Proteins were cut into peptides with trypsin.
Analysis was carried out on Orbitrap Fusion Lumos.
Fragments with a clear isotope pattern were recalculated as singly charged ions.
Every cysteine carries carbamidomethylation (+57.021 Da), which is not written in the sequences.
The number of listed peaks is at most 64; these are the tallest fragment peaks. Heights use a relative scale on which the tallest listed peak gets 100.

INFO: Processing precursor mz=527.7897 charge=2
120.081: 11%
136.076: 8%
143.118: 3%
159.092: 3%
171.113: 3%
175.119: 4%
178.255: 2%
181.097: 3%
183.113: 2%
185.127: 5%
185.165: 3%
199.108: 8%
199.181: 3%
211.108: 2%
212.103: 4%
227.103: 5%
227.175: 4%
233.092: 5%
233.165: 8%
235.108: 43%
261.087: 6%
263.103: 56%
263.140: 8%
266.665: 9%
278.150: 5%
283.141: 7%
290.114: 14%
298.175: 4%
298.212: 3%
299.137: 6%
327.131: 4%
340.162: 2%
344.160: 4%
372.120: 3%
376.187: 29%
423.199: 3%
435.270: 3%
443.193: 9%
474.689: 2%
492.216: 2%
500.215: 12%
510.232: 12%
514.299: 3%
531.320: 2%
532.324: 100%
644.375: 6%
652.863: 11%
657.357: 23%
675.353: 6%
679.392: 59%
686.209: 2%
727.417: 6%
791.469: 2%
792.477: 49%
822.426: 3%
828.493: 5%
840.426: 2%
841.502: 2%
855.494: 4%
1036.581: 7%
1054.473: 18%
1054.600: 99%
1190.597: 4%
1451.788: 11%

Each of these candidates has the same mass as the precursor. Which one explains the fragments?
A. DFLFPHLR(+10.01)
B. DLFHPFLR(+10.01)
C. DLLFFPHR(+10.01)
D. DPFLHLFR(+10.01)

Option A. Matched ions (b and y): 9 for A, 4 for B, 1 for C and 1 for D.

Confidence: 0.99
Peaks accounted for:
F immonium	120.081
y1	185.127
a2	235.108
b2	263.103
y4^2	266.665
y2	298.212
b3	376.187
y3	435.270
y4	532.324
y5	679.392
y6	792.477